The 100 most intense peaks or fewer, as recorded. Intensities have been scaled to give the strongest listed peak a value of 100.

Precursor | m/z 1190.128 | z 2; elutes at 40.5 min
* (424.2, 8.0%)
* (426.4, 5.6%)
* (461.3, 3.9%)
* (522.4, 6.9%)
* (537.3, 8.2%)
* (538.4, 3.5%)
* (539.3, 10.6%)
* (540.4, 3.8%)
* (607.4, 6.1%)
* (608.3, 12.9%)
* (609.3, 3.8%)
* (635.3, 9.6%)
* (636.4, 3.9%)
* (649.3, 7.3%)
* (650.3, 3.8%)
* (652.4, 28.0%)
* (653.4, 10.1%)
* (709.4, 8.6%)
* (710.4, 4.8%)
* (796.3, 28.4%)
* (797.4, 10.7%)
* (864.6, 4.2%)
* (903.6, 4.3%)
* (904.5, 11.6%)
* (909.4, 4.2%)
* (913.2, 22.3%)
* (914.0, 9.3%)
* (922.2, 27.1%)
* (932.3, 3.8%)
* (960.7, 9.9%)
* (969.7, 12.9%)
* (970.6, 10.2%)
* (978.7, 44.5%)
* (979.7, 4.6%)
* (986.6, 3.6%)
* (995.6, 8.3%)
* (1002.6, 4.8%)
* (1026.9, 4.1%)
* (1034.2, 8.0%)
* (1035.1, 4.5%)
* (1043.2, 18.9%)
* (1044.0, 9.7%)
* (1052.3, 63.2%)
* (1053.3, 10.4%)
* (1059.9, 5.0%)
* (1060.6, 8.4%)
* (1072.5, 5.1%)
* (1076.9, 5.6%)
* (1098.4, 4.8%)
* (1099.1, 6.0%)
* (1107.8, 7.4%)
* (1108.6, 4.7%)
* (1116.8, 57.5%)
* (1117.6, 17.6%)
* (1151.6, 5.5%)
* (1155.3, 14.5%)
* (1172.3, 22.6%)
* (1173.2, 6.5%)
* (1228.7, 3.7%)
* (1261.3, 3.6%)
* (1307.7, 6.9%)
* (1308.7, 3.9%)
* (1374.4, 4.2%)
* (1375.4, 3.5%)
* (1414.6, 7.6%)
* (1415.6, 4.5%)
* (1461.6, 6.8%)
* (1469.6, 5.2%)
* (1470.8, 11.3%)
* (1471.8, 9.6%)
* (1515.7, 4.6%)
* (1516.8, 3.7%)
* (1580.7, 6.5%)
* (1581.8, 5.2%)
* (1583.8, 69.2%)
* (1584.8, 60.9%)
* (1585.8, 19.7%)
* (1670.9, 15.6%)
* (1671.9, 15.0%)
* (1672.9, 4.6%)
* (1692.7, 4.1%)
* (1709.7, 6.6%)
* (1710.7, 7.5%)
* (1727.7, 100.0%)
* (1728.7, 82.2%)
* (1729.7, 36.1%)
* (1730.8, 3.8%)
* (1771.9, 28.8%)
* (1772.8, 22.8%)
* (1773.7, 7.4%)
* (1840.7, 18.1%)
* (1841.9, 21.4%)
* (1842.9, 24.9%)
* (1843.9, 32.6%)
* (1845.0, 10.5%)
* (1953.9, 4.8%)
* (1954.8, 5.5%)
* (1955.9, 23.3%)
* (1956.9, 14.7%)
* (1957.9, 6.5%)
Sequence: NIVVLLPDTGERYLSTALFEE [99%]
Formula: C108H171N25O35
Theoretical neutral mass: 2378.2369 Da
Explained intensity: 70%
Backbone bonds with an ion: 16 of 20
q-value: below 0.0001
Neutral mass: 2378.241 Da
Order taken from the database: N1-V3, P7-D8, G10-E11
Matched peaks: y3 at 424.2, b5-NH3 at 522.4, y4 at 537.3, y4 iso1 at 538.4, b5 at 539.3, b5 iso1 at 540.4, y5 at 608.3, y5 iso1 at 609.3, b6-NH3 at 635.3, b6-NH3 iso1 at 636.4, b6 at 652.4, b6 iso1 at 653.4, y6 at 709.4, y6 iso1 at 710.4, y7 at 796.3, y7 iso1 at 797.4, y8 at 909.4, b17++ at 922.2, b18++ at 978.7, y18++ at 1026.9, b19++ at 1052.3, y9 at 1072.5, b20++ at 1116.8, b11 at 1151.6, y10 at 1228.7, b12 at 1307.7, b12 iso1 at 1308.7, y12 at 1414.6, y12 iso1 at 1415.6, b13 at 1470.8, b13 iso1 at 1471.8, y13 at 1515.7, y13 iso1 at 1516.8, b14 at 1583.8, b14 iso1 at 1584.8, b15 at 1670.9, b15 iso1 at 1671.9, y15-H2O at 1709.7, y15-NH3 at 1710.7, y15 at 1727.7, y15 iso1 at 1728.7, b16 at 1771.9, b16 iso1 at 1772.8, y16 at 1840.7, y16 iso1 at 1841.9, b17 at 1842.9, b17 iso1 at 1843.9, y17 at 1953.9, y17 iso1 at 1954.8, b18 at 1955.9, b18 iso1 at 1956.9

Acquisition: Derived from Eubacterium limosum. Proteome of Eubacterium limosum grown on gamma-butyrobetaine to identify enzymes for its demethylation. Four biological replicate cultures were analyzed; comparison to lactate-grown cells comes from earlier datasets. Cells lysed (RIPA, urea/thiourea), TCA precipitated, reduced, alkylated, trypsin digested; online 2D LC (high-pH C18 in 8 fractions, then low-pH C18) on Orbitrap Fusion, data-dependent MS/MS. Sample details: strain: ATCC 8486; genome: CP019962.1; material: cells; treatment: gamma-butyrobetaine as growth substrate; dose: 50 mM; medium: defined anaerobic low salt medium. Proteolytic enzyme: trypsin. Acquisition instrument: Orbitrap Fusion. Fragment masses are of low resolution, good to about 0.5 m/z.